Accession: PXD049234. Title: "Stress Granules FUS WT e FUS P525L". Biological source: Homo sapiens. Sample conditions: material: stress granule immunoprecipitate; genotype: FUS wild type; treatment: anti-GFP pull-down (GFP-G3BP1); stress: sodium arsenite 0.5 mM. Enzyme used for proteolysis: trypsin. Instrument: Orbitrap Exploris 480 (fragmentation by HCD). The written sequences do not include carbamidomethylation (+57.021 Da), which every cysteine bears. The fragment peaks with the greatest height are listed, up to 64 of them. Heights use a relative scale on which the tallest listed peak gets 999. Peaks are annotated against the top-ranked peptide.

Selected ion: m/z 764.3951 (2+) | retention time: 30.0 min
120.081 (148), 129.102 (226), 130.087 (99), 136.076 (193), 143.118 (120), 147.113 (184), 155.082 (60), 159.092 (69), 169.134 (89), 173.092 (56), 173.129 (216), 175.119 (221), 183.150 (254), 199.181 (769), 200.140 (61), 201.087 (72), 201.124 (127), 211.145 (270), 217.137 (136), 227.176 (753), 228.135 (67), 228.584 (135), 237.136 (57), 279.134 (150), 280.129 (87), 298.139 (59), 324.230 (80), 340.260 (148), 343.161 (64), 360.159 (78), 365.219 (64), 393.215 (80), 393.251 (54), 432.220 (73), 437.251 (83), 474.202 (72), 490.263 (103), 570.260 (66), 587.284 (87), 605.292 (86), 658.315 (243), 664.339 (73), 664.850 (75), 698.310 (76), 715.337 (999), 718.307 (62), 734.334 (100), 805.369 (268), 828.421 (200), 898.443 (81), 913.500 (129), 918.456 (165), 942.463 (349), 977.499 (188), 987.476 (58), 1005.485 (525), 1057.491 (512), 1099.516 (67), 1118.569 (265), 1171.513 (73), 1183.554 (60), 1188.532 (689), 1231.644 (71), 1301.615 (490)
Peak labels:
155.082  internal GP
175.119  y1
199.181  a2
200.140  internal NL-CO
227.176  b2
228.135  internal NL
340.260  b3
343.161  internal DNL
360.159  internal IMD
432.220  y3
474.202  internal IMDN
658.315  y5
698.310  y6-NH3
715.337  y6
828.421  y7
942.463  y8
1057.491  y9
1171.513  y10-NH3
1188.532  y10
1301.615  y11
Putative IDs:
#1 LIIMDNLGPEQER (prob. 0.99)
Chemical formula: C65H110N18O22S
Mass error: -0.4 ppm
Share of listed intensity explained: 52%
Bonds covered: 9 of 12
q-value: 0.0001
Observed mass: 1526.776 Da
Order taken from the database: P9-E10, Q11-E12